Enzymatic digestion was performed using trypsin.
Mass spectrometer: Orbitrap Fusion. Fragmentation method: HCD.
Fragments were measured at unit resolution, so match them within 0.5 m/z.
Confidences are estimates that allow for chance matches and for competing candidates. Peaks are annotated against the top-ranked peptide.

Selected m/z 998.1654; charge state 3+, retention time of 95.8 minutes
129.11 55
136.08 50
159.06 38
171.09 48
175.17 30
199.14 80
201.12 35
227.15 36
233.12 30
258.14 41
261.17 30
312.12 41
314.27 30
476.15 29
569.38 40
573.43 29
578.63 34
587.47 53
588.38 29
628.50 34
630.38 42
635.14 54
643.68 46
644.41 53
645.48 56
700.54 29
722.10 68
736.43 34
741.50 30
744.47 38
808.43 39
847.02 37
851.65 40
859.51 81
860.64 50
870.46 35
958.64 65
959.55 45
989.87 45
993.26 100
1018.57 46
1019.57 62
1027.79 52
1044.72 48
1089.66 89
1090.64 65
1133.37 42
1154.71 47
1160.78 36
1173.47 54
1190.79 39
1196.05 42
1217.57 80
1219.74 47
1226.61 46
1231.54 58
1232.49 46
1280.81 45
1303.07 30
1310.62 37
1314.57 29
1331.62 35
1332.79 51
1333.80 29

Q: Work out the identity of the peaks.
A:
mz,ion
645.48,y(6)
744.47,y(7)
859.51,y(8)
958.64,y(9)
1089.66,y(10)
1160.78,y(11)
1217.57,y(12)
1331.62,y(13)
258.14,b(2)
1173.47,b(11)
587.47,b(11)++
700.54,b(13)++
1303.07,b(25)++
129.11,y(1)-H2O
136.08,imm. Y
860.64,y(8) isotope
959.55,y(9) isotope
1090.64,y(10) isotope

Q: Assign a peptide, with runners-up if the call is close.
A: QESKDGEENVGLIVYNGAMVDVGSLLQK - 99%

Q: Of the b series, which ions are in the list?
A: b2, b11, b13 and b25.

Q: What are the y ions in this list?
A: y6, y7, y8, y9, y10, y11, y12 and y13.